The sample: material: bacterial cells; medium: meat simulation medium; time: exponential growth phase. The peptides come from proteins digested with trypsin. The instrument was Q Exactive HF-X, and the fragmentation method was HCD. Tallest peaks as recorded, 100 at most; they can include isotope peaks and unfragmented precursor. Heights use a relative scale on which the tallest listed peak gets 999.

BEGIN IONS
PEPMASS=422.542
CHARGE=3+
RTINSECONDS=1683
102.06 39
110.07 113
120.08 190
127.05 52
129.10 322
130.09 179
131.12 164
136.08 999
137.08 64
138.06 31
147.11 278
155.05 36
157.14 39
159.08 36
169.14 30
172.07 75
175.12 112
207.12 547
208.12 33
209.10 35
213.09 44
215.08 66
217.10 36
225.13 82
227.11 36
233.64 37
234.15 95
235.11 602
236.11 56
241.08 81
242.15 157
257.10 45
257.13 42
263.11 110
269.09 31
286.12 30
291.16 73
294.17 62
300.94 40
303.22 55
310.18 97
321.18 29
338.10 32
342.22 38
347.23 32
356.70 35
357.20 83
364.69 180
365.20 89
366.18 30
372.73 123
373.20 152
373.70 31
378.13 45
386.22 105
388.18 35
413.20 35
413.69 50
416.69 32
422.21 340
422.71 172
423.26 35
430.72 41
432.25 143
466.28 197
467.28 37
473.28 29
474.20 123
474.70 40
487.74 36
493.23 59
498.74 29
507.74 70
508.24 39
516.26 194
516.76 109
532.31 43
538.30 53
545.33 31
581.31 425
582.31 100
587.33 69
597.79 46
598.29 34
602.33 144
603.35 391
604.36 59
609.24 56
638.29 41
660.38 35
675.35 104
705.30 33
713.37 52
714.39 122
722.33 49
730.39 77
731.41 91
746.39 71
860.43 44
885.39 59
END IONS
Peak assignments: 110.07 = imm H; 129.10 = y1-H2O; 130.09 = y1-NH3; 136.08 = imm Y; 137.08 = imm Y+i; 147.11 = y1; 207.12 = a2; 208.12 = a2+i; 217.10 = b2-H2O; 235.11 = b2; 236.11 = b2+i; 286.12 = internal GNN; 310.18 = y2; 364.69 = y6-H2O^2; 365.20 = y6-H2O^2+i; 366.18 = internal HDI; 430.72 = y7^2; 487.74 = y8^2; 507.74 = y9-NH3^2; 508.24 = y9-NH3^2+i; 516.26 = y9^2; 516.76 = y9^2+i; 538.30 = y4; 597.79 = y10^2; 598.29 = y10^2+i; 675.35 = y5; 746.39 = y6; 860.43 = y7
Assignment: AYGNNAHDIYK
Reliability: secure, 99%
Other contenders: none
Backbone bonds with an ion: 9 of 10
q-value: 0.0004
Measured neutral mass: 1264.604 Da
Cleavage: one end was not made by the enzyme